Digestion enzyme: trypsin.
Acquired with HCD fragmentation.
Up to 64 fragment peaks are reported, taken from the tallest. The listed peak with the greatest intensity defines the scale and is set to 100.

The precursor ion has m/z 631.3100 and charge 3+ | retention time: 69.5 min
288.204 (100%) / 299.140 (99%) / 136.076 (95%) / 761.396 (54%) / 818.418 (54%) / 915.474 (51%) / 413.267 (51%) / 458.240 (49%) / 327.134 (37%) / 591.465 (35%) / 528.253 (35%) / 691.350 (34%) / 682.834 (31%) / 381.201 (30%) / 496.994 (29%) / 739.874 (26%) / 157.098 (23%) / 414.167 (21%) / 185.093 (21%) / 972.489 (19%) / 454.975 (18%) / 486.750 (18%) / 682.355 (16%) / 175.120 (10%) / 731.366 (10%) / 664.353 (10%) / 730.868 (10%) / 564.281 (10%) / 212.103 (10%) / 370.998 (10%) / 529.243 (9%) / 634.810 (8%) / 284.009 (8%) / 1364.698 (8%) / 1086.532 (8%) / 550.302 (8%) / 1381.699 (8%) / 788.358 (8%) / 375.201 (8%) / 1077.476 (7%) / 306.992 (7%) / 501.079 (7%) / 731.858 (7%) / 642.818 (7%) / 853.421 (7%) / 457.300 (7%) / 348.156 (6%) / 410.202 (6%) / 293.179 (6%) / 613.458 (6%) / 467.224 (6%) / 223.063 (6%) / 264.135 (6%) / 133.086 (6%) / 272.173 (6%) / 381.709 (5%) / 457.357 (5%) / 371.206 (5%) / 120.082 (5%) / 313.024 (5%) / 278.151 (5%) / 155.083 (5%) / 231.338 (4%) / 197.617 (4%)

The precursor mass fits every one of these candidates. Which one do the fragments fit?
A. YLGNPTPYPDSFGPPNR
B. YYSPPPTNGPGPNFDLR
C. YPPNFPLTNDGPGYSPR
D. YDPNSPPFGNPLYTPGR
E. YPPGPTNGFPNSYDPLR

YYSPPPTNGPGPNFDLR, labeled B. b and y ions with a match: 1 for A, 17 for B, 2 for C, 1 for D and 2 for E.

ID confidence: high
What each peak is: 175.120 is y1+; 288.204 is y2+; 550.302 is y4+; 761.396 is y6+; 381.201 is y6++; 818.418 is y7+; 915.474 is y8+; 458.240 is y8++; 972.489 is y9+; 486.750 is y9++; 1086.532 is y10+; 642.818 is y12++; 1381.699 is y13+; 691.350 is y13++; 739.874 is y14++; 327.134 is b2+; 414.167 is b3+; 682.834 is y13-NH3++; 730.868 is y14-H2O++; 731.366 is y14-NH3++; 788.358 is b7-H2O+; 299.140 is a2+; 155.083 is int GP; 157.098 is int SP-CO; 185.093 is int SP; 212.103 is int PN; 348.156 is int YSP; 410.202 is int PPTN; 467.224 is int PPTNG; 564.281 is int PPPTNG; 120.082 is imm(F); 136.076 is imm(Y)